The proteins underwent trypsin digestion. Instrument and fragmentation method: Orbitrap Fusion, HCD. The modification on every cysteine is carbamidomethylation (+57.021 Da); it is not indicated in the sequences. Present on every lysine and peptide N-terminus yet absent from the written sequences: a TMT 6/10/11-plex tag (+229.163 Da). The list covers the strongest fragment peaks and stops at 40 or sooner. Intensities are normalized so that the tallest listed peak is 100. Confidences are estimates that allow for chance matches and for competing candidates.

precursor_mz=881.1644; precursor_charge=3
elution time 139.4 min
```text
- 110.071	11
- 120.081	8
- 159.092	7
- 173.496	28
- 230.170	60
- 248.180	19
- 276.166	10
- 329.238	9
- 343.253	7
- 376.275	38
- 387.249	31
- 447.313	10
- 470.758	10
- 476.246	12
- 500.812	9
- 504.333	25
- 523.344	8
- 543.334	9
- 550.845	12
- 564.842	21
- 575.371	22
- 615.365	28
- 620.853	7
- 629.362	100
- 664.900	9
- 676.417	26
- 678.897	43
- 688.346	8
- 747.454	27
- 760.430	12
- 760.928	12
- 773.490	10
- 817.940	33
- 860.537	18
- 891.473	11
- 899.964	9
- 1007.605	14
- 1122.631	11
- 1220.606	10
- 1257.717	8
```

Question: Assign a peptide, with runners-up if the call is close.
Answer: AKDINQEVYN[Deamidated]FLATAGAK
Confidence: 0.99

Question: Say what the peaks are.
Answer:
| m/z | ion |
|---|---|
| 120.08 | immonium F |
| 230.17 | cleaved tag |
| 376.28 | y1 |
| 387.25 | b3(2+) |
| 447.31 | y2 |
| 500.81 | b5(2+) |
| 504.33 | y3 |
| 564.84 | b6(2+) |
| 575.37 | y4 |
| 620.85 | b7-17(2+) |
| 629.36 | b7(2+) |
| 676.42 | y5 |
| 678.90 | b8(2+) |
| 747.45 | y6 |
| 760.43 | b9(2+) |
| 760.93 | b9(2+) 13C |
| 773.49 | b3 |
| 817.94 | b10(2+) |
| 860.54 | y7 |
| 891.47 | b11(2+) |
| 1007.61 | y8 |
| 1122.63 | y9 |
| 1257.72 | b7 |

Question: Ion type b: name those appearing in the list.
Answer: b3, b5, b6, b7, b8, b9, b10 and b11.

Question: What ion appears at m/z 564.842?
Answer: At m/z 564.842 the ion is b6(2+), which denotes the first 6 residues (AKDINQ), charge 2+.